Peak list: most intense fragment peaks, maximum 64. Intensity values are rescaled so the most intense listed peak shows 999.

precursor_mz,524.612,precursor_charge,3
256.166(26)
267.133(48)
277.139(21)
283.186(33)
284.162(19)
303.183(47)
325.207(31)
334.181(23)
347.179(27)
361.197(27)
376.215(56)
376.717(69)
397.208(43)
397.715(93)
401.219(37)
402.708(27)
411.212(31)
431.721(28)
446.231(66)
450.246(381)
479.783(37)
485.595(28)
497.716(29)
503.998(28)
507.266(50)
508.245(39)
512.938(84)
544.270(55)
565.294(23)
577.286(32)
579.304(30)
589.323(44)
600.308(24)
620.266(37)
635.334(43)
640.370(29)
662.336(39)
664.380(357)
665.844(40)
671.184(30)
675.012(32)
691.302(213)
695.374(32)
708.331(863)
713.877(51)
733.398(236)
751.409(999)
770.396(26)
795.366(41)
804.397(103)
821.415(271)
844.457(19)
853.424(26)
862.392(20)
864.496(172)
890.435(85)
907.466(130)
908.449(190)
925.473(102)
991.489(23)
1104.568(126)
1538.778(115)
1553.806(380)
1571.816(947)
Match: QIHEEALSK[hydroxyisobutyryl]FQR, 0.90
Molecular formula: C69H110N20O22
Bonds covered: 7 of 11
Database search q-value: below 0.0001
Order not fixed by the main ion series: Q1-I2, H3-E4, E5-A6, Q11-R12
Peak assignments:
303.183 y2
450.246 y3
664.380 y4
751.409 y5
376.215 y5^2
864.496 y6
665.844 y10^2
508.245 b4
708.331 b6
821.415 b7
411.212 b7^2
908.449 b8
635.334 b10^2
733.398 y5-18
713.877 y11-17^2
361.197 b3-18
620.266 b5-17
691.302 b6-17
804.397 b7-17
890.435 b8-18
1104.568 b9-18
1571.816 precursor

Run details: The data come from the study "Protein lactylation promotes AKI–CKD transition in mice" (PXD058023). Biological source: Mus musculus. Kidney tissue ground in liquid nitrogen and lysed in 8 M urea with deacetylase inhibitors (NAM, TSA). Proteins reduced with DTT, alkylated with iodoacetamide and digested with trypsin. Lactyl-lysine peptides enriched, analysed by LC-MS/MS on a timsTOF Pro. Conditions of this sample: material: kidney. Digestion of the proteins employed trypsin. The mass spectrometer used for acquisition was timsTOF Pro. The peak lists were processed by MaxQuant, which moves fragments of known charge to their 1+ m/z.